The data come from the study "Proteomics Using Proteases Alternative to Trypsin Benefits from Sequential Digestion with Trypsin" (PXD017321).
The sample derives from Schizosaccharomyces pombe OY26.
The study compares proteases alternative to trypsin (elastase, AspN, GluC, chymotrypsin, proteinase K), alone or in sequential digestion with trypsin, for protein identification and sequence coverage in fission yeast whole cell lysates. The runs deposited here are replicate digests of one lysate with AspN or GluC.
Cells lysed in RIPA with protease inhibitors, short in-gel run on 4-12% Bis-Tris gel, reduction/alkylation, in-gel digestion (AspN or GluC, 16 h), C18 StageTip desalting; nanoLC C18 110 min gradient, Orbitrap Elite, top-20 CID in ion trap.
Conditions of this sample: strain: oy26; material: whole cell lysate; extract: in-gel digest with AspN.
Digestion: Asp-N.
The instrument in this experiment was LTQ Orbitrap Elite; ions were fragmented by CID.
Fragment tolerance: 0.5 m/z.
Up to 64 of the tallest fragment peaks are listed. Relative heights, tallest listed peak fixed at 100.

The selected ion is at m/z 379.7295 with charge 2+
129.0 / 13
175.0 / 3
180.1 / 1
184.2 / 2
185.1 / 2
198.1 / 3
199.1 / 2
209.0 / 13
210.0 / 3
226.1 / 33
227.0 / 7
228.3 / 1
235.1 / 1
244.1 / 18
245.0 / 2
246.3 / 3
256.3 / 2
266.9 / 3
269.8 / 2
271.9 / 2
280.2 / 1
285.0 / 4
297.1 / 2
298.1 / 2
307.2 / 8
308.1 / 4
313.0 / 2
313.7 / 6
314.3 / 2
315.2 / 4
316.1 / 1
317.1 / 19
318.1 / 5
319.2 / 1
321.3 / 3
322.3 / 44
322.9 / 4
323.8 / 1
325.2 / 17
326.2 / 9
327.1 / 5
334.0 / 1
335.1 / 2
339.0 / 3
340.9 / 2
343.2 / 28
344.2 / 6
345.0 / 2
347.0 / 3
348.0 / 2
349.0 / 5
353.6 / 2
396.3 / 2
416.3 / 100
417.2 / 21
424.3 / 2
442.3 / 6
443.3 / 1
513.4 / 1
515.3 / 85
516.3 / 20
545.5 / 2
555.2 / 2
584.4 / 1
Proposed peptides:
- DKVVAAR [99%]
Elemental formula: C32H59N11O10
Monoisotopic mass: 757.4446 Da
Precursor mass error: -0.3 ppm
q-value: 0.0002
Species: Schizosaccharomyces pombe
Neutral mass: 757.444 Da
Residues whose order the peaks leave open: none
Annotated peaks: 175.0 is y1, 246.3 is y2, 317.1 is y3, 416.3 is y4, 209.0 is y4^2, 515.3 is y5, 322.3 is y6^2, 244.1 is b2, 343.2 is b3, 442.3 is b4, 226.1 is b2-H2O, 325.2 is b3-H2O, 315.2 is a3, 417.2 is y4 13C, 443.3 is b4 13C, 516.3 is y5 13C